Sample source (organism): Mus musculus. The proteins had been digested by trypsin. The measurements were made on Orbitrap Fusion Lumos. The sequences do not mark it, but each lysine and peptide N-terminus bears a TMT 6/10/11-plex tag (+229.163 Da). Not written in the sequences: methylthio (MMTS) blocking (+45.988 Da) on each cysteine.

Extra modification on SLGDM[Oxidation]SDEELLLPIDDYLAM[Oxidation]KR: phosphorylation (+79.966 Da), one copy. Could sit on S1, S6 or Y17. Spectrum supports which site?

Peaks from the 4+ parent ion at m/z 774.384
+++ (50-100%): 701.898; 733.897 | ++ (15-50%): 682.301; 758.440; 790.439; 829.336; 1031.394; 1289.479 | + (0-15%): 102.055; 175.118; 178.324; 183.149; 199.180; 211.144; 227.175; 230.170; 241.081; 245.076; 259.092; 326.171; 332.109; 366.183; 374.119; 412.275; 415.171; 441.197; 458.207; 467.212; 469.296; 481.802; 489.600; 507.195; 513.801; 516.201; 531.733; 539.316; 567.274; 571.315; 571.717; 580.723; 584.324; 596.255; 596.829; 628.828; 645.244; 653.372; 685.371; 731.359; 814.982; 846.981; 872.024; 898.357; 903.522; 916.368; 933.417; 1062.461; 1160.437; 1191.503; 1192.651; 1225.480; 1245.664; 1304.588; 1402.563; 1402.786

S1 carries the modification: S[Phospho]LGDM[Oxidation]SDEELLLPIDDYLAM[Oxidation]KR. A fit to b3 at 567.274, b4 at 682.301 and b5 at 829.336 is obtained with S1 and not with S6. y10++ at 733.897, y11++ at 790.439 and b9 at 1289.479 can be explained by S1 but not by Y17.

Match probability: 99%
Fragment annotation:
y10-CH4SO++ 701.898
y10++ 733.897
b9 1289.479
y11-CH4SO++ 758.440
y11++ 790.439
b4 682.301
b7 1031.394
b5 829.336
y12++ 846.981
y6-CH4SO++ 481.802
y6++ 513.801
y7-CH4SO++ 539.316
b8 1160.437
b9-H3PO4 1191.503
y12-CH4SO++ 814.982
y8++ 628.828
internal LP-CO 183.149
y7++ 571.315
b10 1402.563
internal EE 259.092
b4-H3PO4 584.324
internal DE 245.076
b6-H2O 898.357
b5-H3PO4 731.359
y9++ 685.371
y8-CH4SO 1192.651
y10+++ 489.600
y10-CH4SO 1402.786
y8-CH4SO++ 596.829
internal DEE 374.119
b7-H3PO4 933.417
b6 916.368
whole tag 230.170
y9-CH4SO++ 653.372
internal LL-CO 199.180
internal PIDD 441.197
y13++ 903.522
b2-H3PO4 412.275
b10-H3PO4 1304.588
internal EE-H2O 241.081
b3 567.274
E immonium 102.055
internal LP 211.144
internal SDE 332.109
y1 175.118
b9-CH4SO 1225.480
internal LL 227.175
internal PID 326.171
b8-H3PO4 1062.461
b3-H3PO4 469.296